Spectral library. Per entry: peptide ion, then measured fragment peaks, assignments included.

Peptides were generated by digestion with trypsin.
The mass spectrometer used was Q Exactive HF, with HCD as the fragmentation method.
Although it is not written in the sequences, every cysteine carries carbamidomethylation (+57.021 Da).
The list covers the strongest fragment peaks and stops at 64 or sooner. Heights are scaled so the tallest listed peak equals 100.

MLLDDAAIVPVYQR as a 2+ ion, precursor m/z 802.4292
120.081 : 6
156.099 : 6
157.288 : 5
172.115 : 8
175.119 : 8 [y(1)+]
187.143 : 12
209.422 : 6
217.119 : 7
217.137 : 56 [a(2)+]
227.780 : 6
245.132 : 41 [b(2)+]
258.108 : 7 [internal DAA]
264.244 : 6
265.110 : 7
302.099 : 8 [internal DDA]
342.205 : 7
344.143 : 11 [internal LDD]
356.150 : 7
373.135 : 9 [internal DDAA]
399.223 : 6
406.206 : 7
444.091 : 7
473.241 : 11 [b(4)+]
486.219 : 17
497.173 : 6
617.263 : 10
645.334 : 10 [y(5)-NH3+]
662.363 : 100 [y(5)+]
726.458 : 6
730.342 : 11 [b(7)+]
761.430 : 60 [y(6)+]
874.513 : 72 [y(7)+]
925.542 : 16
926.542 : 16
945.547 : 52 [y(8)+]
1016.582 : 34 [y(9)+]
1017.600 : 17
1131.612 : 24 [y(10)+]
1246.630 : 39 [y(11)+]
1359.714 : 17 [y(12)+]
Estimated confidence: very high, 99%